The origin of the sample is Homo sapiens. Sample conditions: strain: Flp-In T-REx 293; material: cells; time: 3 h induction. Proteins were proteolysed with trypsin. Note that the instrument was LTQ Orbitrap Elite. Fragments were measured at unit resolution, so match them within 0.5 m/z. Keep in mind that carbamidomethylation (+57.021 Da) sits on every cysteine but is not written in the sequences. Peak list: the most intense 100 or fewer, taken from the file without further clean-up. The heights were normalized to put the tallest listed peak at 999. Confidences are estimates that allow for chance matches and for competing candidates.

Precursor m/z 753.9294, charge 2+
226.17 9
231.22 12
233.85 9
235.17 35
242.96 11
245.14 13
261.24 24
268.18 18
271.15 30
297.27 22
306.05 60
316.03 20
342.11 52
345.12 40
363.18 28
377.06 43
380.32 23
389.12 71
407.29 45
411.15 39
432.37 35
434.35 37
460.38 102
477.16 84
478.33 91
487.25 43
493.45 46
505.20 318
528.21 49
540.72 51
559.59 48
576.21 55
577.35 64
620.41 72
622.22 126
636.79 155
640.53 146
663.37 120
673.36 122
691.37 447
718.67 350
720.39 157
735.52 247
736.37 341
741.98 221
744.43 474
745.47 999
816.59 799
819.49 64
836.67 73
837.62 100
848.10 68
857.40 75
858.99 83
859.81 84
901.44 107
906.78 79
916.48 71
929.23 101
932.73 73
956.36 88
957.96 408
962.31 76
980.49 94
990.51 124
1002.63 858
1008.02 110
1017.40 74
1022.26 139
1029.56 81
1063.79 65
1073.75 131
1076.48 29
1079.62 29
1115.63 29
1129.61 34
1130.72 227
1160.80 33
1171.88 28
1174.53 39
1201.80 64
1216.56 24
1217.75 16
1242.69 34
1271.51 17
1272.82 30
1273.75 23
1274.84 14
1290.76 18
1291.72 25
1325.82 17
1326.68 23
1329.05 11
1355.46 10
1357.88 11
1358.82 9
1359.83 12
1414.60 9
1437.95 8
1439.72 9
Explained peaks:
407.29 → y(3)+
478.33 → y(4)+
577.35 → y(5)+
816.59 → y(8)+
1002.63 → y(9)+
1073.75 → y(10)+
1130.72 → y(11)+
1201.80 → y(12)+
1272.82 → y(13)+
636.79 → y(13)++
718.67 → y(14)++
235.17 → b(2)+
306.05 → b(3)+
434.35 → b(5)+
505.20 → b(6)+
691.37 → b(7)+
1029.56 → b(11)+
1326.68 → b(14)+
460.38 → y(4)-H2O+
487.25 → b(6)-H2O+
673.36 → b(7)-H2O+
663.37 → a(7)+
1273.75 → y(13)+ isotope
Candidate: AYAAGAWAPAVALLR[+6.0201]
Est. probability: 0.99
Other candidates: none found
Calculated mass: 1505.8450 Da | Error: -0.5 ppm | Explained intensity: 40% | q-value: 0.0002 | Species: Homo sapiens | Neutral mass: 1505.844 Da | Order taken from the database: A8-A10